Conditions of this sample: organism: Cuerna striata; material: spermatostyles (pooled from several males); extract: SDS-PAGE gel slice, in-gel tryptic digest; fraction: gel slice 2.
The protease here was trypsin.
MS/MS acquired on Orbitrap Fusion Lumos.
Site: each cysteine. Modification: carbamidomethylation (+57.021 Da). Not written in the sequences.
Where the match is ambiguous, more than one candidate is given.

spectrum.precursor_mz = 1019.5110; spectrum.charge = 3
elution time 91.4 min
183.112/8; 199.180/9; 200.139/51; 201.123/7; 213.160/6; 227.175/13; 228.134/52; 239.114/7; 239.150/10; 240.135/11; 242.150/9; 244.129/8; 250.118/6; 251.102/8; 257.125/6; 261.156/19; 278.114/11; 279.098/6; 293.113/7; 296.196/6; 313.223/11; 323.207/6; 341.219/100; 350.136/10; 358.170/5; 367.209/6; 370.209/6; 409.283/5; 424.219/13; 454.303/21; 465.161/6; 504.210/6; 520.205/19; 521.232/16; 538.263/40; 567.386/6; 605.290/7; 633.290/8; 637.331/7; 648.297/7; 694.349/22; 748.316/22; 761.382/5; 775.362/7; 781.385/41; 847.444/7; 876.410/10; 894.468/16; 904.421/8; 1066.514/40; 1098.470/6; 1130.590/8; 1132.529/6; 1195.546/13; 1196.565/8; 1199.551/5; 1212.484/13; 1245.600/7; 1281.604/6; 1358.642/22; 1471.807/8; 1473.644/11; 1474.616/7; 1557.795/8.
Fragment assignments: y2 = 261.156, y3 = 424.219, y4 = 538.263, y5 = 637.331, y6 = 694.349, y7 = 781.385, y8 = 894.468, y10 = 1066.514, y13 = 1473.644, b2 = 228.134, b3 = 341.219, b4 = 454.303, b5 = 567.386, y2-17 = 244.129, y4-17 = 521.232, b3-18 = 323.207, a2 = 200.139, a3 = 313.223, int IS-18 = 183.112, int LL-28 = 199.180, int IS = 201.123, int LL = 227.175, int LQ = 242.150, int NY-28 = 250.118, int YD-28 = 251.102, int QQ = 257.125, int NY = 278.114, int YD = 279.098, int YE = 293.113, int YEG = 350.136, int SGVN = 358.170, int LQQ = 370.209, int DYEG = 465.161, int PSGYD = 520.205, int PSGYDI = 633.290
Putative peptide: NLLLLQQKPSGYDIDYEGDISGVNYNK
Confidence in the match: 99%
Formula: C136H210N34O46
Theoretical neutral mass: 3055.5138 Da
Error: -0.9 ppm
Backbone bonds with an ion: 13 of 26
Residues the ladder does not order: N1-L2, Q6-I14, D15-E17, G18-D19, N26-K27